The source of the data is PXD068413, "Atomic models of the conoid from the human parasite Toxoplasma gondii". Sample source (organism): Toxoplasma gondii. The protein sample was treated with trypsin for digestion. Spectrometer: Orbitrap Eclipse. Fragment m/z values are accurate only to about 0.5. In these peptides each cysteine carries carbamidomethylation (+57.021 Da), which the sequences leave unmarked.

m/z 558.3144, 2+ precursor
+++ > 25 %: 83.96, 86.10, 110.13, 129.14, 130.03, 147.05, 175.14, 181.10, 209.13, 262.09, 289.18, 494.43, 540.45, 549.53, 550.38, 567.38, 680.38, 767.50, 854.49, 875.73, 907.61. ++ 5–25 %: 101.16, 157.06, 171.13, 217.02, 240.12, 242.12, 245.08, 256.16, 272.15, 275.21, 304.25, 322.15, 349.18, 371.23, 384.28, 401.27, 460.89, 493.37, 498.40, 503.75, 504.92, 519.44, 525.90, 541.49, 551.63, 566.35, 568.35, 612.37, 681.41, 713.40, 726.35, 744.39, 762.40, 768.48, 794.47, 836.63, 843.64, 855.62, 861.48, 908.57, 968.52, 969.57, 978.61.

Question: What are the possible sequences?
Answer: HAILDYQKK (99%)

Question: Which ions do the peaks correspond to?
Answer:
| m/z | ion |
|---|---|
| 549.53 | precursor-H2O^2 |
| 129.14 | y1-H2O |
| 209.13 | b2 |
| 147.05 | y1 |
| 907.61 | y7 |
| 86.10 | imm. L/I |
| 181.10 | a2 |
| 908.57 | y7+i |
| 978.61 | y8 |
| 969.57 | b8 |
| 304.25 | b3-H2O |
| 794.47 | y6 |
| 322.15 | b3 |
| 713.40 | b6 |
| 275.21 | y2 |
| 566.35 | y4 |

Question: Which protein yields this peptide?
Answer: Iron-sulfur cluster protein ISCU (ISCU, S8G4K4), residues 182 to 190.